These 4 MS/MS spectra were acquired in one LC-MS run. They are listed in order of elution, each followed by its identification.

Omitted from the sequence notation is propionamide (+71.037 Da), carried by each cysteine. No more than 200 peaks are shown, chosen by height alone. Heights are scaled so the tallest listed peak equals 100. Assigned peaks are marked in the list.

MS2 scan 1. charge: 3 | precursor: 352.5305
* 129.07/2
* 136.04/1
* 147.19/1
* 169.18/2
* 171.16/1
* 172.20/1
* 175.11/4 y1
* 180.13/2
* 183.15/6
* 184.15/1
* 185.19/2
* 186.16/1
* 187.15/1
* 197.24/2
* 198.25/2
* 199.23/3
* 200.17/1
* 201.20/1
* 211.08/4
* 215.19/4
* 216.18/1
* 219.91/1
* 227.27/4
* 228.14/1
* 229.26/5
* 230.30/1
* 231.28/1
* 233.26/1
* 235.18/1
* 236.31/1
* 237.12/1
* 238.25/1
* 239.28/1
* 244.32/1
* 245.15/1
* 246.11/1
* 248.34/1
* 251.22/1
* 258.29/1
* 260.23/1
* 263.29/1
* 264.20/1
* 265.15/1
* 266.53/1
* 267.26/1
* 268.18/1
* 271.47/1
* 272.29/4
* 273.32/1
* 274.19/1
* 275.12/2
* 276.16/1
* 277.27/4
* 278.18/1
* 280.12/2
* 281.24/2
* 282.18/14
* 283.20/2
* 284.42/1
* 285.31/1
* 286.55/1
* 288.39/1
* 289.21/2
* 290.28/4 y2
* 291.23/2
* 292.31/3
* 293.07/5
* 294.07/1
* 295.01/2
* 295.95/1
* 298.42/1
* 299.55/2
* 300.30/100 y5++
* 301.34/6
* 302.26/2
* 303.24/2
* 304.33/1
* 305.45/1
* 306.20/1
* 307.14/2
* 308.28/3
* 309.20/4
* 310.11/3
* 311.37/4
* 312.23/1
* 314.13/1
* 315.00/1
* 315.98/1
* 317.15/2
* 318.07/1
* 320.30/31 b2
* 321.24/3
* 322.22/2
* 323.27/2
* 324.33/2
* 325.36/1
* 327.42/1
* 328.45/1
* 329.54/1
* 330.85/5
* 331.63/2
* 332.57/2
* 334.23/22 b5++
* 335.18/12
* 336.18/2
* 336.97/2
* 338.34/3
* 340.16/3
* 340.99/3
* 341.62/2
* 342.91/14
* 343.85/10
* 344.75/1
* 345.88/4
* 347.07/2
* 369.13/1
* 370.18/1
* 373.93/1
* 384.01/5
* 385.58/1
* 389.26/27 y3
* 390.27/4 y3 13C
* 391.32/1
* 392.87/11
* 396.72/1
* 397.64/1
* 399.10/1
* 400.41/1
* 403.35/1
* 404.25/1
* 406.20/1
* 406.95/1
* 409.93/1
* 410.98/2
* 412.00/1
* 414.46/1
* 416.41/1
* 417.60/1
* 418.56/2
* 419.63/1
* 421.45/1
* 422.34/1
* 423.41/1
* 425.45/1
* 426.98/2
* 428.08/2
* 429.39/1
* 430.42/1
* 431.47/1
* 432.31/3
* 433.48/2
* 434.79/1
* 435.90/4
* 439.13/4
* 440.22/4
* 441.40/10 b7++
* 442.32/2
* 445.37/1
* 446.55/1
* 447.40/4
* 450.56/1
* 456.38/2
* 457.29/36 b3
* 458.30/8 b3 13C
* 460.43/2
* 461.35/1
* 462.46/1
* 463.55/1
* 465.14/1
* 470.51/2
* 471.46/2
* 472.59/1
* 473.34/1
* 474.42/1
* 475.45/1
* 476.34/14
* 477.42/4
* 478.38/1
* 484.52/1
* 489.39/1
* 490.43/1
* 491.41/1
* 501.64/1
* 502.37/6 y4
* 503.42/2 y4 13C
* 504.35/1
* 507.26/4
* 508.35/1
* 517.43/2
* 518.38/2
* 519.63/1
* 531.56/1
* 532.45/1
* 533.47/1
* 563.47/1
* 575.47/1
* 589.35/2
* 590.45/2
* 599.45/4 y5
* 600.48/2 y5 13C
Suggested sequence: YRHPLVDR
Confidence: near certain
Bond coverage: 6 of 7

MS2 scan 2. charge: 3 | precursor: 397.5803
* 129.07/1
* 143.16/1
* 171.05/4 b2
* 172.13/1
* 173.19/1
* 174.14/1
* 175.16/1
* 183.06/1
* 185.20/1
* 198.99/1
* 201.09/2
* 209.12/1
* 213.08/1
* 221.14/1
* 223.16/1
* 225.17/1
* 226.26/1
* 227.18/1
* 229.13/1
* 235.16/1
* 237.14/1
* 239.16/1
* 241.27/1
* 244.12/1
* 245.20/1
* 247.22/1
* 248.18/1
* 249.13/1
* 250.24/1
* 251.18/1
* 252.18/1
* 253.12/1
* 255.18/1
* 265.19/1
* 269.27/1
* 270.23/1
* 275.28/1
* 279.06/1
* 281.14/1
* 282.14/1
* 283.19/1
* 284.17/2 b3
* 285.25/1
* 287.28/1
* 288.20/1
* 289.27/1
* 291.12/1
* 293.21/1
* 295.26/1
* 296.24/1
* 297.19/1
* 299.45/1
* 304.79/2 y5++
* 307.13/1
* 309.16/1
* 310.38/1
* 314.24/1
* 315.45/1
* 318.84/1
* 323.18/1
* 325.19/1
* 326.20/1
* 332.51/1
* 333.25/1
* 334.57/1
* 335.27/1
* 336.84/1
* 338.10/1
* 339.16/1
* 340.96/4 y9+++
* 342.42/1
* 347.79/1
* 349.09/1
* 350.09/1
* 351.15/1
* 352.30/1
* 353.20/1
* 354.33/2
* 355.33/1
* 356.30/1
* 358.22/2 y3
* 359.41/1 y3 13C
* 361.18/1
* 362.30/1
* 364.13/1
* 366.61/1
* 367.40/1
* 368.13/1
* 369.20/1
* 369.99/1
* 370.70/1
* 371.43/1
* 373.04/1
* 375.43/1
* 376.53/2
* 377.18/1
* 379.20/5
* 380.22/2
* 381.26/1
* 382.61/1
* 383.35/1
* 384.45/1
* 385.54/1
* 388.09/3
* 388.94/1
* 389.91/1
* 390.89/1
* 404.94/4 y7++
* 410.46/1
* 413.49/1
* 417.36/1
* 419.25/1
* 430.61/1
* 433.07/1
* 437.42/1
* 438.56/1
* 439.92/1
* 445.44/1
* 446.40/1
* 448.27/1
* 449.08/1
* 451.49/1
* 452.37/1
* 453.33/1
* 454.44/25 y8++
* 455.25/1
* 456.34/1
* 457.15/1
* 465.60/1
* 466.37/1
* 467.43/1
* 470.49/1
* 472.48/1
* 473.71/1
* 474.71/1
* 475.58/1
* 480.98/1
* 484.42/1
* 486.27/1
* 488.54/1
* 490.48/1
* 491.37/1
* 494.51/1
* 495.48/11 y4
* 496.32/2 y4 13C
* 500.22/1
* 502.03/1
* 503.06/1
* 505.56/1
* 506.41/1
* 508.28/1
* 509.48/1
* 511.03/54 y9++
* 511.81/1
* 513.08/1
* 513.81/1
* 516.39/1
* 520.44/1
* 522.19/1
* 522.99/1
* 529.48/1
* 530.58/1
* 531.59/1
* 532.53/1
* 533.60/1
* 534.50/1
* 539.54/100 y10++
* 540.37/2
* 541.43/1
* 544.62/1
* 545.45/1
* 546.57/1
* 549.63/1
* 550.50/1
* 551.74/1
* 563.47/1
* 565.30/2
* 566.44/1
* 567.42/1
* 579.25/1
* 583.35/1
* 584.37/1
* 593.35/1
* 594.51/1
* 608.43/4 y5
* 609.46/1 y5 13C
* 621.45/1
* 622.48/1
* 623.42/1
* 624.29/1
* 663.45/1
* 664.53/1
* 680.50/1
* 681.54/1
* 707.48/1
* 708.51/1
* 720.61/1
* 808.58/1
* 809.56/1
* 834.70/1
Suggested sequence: LGLVTVLHNPK
Confidence: near certain
Bond coverage: 7 of 10

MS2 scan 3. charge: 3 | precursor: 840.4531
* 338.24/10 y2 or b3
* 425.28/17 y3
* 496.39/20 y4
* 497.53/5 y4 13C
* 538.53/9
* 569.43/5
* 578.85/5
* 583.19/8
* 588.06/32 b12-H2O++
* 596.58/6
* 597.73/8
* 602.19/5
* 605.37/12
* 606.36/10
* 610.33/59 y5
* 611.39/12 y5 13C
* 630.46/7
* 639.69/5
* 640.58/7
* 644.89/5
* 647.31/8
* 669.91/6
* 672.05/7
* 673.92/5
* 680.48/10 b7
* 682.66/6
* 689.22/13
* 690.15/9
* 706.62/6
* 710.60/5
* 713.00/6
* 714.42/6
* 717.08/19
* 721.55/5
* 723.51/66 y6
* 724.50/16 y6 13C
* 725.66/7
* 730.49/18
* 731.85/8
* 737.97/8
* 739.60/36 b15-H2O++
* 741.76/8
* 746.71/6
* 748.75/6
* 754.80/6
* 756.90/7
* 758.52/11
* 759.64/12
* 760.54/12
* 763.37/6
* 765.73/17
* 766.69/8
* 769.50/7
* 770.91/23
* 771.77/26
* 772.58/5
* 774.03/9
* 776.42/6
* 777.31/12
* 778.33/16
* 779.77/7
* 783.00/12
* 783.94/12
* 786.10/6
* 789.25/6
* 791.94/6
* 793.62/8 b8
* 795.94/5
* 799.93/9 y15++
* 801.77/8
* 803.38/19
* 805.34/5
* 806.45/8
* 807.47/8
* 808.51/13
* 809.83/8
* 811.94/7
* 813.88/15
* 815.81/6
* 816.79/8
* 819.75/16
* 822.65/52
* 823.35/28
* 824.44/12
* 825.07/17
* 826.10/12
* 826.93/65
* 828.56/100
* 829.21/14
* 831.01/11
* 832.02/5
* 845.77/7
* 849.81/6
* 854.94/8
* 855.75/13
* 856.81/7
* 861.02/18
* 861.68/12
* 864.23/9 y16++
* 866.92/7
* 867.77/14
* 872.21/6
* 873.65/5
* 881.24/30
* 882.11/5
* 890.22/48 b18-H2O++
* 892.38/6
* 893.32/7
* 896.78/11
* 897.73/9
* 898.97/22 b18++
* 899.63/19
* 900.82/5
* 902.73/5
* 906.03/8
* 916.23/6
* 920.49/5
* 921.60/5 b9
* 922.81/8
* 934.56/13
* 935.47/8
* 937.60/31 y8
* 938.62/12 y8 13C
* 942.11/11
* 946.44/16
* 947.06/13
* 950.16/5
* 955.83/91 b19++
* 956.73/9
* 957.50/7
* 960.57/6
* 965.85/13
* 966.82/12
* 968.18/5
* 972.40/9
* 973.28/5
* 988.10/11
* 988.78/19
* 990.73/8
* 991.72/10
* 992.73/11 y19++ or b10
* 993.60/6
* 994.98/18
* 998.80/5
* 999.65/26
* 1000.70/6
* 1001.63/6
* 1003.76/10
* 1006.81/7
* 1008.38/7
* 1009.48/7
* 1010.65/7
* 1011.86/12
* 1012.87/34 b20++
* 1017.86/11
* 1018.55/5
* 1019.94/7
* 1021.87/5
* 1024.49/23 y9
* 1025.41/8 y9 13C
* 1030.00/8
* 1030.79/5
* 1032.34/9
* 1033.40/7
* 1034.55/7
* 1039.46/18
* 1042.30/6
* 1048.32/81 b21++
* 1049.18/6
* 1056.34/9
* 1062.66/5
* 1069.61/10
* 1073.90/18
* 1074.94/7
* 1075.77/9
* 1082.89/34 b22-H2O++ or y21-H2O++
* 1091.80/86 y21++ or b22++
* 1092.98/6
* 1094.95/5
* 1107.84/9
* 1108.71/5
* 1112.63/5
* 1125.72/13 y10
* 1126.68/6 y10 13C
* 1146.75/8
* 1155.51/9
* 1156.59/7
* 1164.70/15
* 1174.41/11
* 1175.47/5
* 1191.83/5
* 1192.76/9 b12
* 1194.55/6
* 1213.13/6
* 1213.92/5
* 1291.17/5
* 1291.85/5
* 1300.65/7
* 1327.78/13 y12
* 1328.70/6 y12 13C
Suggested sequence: HTVVVSGIQATVTTTSTILNASYR
Confidence: near certain
Bond coverage: 11 of 23

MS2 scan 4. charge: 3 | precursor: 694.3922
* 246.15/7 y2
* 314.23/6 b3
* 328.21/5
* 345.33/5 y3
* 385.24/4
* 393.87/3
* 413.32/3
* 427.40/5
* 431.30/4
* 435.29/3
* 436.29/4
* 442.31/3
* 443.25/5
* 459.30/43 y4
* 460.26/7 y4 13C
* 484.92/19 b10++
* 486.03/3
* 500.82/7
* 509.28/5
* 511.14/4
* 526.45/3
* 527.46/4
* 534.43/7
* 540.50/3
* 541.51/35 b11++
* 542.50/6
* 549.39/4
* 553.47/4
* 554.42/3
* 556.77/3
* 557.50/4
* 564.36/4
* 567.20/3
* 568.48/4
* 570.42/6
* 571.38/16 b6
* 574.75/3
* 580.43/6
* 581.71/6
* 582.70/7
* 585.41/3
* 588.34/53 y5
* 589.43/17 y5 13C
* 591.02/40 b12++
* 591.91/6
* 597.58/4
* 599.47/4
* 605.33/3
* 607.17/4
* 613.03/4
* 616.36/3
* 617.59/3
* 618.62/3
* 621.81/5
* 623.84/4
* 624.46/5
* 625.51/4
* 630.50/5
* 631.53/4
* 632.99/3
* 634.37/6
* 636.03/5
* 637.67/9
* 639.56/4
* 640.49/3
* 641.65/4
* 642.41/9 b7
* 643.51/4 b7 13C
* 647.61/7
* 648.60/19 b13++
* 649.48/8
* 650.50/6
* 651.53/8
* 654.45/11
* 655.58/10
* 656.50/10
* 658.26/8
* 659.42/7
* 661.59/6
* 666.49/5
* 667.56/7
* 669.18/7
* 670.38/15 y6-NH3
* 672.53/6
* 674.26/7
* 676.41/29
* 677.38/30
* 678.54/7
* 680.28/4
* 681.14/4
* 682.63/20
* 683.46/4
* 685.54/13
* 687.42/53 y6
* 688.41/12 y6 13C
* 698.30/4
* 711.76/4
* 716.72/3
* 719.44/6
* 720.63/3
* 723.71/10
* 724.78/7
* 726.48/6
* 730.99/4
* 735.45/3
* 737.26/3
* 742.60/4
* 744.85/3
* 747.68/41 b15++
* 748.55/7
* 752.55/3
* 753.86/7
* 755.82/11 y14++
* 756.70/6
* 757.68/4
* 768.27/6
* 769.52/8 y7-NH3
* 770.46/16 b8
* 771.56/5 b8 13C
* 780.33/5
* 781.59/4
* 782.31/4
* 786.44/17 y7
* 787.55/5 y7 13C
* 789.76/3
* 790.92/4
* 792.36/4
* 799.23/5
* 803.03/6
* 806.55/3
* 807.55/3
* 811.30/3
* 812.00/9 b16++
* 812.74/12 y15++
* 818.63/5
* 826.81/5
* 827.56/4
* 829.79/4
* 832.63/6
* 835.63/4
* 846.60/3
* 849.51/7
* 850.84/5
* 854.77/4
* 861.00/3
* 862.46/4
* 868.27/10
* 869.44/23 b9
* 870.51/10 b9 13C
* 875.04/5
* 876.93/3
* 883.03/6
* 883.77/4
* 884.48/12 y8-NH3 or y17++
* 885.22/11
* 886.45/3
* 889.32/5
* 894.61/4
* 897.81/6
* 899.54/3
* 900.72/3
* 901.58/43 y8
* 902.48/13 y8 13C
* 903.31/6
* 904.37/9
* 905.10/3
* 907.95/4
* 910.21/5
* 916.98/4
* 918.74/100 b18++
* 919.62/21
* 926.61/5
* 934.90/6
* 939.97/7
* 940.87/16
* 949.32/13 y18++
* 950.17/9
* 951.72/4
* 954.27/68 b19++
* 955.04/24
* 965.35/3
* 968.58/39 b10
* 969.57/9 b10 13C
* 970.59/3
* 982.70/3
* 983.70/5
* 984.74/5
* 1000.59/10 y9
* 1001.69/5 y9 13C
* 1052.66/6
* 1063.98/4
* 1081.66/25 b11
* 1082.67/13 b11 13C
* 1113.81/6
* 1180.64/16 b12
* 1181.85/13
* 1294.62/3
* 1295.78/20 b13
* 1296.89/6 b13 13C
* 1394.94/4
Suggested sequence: IAESGLAQVVLVDVVENVAR
Confidence: near certain
Bond coverage: 17 of 19

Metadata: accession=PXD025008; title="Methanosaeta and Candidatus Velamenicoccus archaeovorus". Sample details: run type: fraction series; organism: Methanosaeta and Candidatus Velamenicoccus archaeovorus (enrichment culture); material: cells; medium: methanogenic medium with limonene as carbon source; extract: 10 000 S pellet (10kS cells); fraction: gel slice 02. Digestion: trypsin. Acquisition details: instrument LTQ Orbitrap Velos, fragmentation CID. Fragment tolerance: 0.5 m/z.